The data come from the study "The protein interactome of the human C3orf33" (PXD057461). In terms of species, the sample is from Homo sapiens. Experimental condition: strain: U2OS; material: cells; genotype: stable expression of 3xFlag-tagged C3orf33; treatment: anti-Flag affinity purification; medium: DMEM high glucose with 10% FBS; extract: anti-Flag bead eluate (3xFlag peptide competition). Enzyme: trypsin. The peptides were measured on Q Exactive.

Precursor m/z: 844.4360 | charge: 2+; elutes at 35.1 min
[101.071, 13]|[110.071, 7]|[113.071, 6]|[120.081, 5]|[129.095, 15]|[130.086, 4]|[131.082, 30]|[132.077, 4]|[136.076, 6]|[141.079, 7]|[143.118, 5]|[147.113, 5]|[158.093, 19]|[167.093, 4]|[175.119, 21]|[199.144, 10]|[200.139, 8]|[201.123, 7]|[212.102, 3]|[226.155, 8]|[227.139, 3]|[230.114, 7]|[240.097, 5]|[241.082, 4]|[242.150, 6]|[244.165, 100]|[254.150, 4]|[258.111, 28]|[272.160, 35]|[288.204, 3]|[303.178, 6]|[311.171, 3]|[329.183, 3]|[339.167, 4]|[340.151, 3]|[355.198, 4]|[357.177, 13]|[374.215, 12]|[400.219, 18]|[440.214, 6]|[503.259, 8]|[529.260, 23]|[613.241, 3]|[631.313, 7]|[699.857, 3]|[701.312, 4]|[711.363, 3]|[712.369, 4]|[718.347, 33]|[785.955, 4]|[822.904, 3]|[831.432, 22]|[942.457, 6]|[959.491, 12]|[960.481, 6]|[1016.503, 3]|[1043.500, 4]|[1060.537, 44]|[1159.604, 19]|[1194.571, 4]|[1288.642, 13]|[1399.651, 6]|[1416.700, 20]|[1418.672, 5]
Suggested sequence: [Carbamidomethyl]-TLQEVTQLSQEAQR
Confidence: 70%
Other possibilities: none in contention
Precursor neutral mass: 1686.857 Da
Matched peaks: y1 (175.119), y2 (303.178), y3 (374.215), y4 (503.259), y5 (631.313), y6 (718.347), y7 (831.432), y8 (959.491), y9 (1060.537), y10 (1159.604), y11 (1288.642), y12 (1416.700), b2 (272.160), b3 (400.219), b4 (529.260), y1-NH3 (158.093), y8-NH3 (942.457), y9-NH3 (1043.500), y12-H2O++ (699.857), b2-H2O (254.150), b6-H2O (711.363), a1 (131.082), a2 (244.165), internal VT (201.123), internal TQ-H2O (212.102), internal TQ (230.114), internal QE-H2O (240.097), internal LQ (242.150), internal QE (258.111), internal VTQ-H2O (311.171), internal VTQ (329.183), internal QEV-H2O (339.167), internal QEV (357.177), imm Q (101.071)